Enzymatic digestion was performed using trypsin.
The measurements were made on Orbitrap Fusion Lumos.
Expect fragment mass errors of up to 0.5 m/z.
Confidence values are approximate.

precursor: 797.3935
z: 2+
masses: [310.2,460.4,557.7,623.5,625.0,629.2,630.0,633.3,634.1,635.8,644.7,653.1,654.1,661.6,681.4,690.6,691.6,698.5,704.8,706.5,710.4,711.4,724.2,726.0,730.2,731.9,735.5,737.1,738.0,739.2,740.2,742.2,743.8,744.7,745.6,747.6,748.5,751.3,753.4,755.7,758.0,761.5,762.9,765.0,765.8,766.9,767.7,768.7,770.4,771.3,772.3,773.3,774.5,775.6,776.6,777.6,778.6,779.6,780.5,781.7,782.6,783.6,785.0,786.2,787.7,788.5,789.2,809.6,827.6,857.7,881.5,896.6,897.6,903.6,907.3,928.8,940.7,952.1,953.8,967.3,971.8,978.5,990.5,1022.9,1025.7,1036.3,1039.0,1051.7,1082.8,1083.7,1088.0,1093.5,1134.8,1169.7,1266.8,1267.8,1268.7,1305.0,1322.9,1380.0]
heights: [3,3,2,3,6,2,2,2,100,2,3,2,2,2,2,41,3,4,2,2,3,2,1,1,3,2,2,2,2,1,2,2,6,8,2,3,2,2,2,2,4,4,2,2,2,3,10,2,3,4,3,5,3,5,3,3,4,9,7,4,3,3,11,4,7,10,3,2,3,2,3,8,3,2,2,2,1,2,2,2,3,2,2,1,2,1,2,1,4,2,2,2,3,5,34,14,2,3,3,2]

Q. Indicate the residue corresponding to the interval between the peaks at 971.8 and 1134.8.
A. The residue matching the gap of 163.0 is tyrosine (Y), residue mass 163.1.

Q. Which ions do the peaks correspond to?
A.
460.4	y4
623.5	y5 +Y
767.7	y7 +GS
896.6	y8 +E
1082.8	y10 +GE
1169.7	y11 +S
1266.8	y12 +P
634.1	y12^2
1380.0	y13 +L
690.6	y13^2
698.5	b7
827.6	b8 +E
971.8	b10 +GS
1134.8	b11 +Y
1322.9	b13 +ST
809.6	b8-18
953.8	b10-18
1305.0	b13-18
788.5	parent-18^2
768.7	y7 M+1
897.6	y8 M+1
1083.7	y10 M+1
1267.8	y12 M+1

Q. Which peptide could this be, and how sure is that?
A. LTLPSGEEGSYSTPR
Confidence: 99%

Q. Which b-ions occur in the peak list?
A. b7, b8, b10, b11 and b13.